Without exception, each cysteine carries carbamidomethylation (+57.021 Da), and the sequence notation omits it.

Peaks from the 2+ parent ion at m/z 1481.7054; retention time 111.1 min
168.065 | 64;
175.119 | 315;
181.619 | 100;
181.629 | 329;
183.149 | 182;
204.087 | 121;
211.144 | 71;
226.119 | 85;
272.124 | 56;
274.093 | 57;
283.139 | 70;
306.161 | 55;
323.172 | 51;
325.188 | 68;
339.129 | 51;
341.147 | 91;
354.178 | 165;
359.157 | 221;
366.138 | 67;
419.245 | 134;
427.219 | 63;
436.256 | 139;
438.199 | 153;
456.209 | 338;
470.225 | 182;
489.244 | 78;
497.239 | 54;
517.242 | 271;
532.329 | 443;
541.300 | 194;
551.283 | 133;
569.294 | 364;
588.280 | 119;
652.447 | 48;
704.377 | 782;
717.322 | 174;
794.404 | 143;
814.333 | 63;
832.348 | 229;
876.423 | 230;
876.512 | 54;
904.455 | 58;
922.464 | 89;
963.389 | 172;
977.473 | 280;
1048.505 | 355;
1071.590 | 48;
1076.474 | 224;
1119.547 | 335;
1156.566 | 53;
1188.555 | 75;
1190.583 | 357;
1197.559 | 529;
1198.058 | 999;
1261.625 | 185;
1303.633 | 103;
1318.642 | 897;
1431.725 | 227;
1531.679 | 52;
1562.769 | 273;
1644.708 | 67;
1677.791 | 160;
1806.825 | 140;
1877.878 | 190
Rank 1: VGDSPIPGAGAYAEDMIGAAAATGDGDILMR, probability 99%
Calculated monoisotopic mass: 2961.3848 Da | Mass error: +3.9 ppm | Explained intensity: 79% | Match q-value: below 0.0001 | Protein: N(4)-(Beta-N-acetylglucosaminyl)-L-asparaginase (Aga, G3HGM6) | Residues: 235-265 | Species: Cricetulus griseus | Observed mass: 2961.396 Da
Marked peaks: 175.119 y1; 183.149 internal-PI-CO; 211.144 internal-PI; 226.119 internal-PGA; 272.124 b3; 283.139 internal-PGAG; 306.161 y2; 341.147 b4-H2O; 354.178 internal-PGAGA; 359.157 b4; 419.245 y3; 436.256 internal-PIPGA; 438.199 b5-H2O; 456.209 b5; 517.242 internal-PGAGAY; 532.329 y4; 541.300 a6; 551.283 b6-H2O; 569.294 b6; 704.377 y6; 794.404 b9; 876.423 y8; 904.455 b11-H2O; 922.464 b11; 977.473 y9; 1048.505 y10; 1119.547 y11; 1156.566 b13; 1188.555 y25-H2O(2+); 1190.583 y12; 1197.559 y25(2+); 1198.058 y25(2+) M+1; 1261.625 y13; 1318.642 y14; 1431.725 y15; 1531.679 b16; 1562.769 y16; 1677.791 y17; 1806.825 y18; 1877.878 y19

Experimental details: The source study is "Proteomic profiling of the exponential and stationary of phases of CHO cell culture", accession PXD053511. The sample comes from Cricetulus griseus. Sample details: strain: CHO-K1GS (non-antibody producing); material: cell pellet; medium: CD FortiCHO with 4 mM L-glutamine; treatment: cycloheximide before harvest; dose: 100 µg/ml for 5 min; time: 96 h (exponential phase). Digestion protease: trypsin. MS/MS on Orbitrap Eclipse, fragmentation by HCD.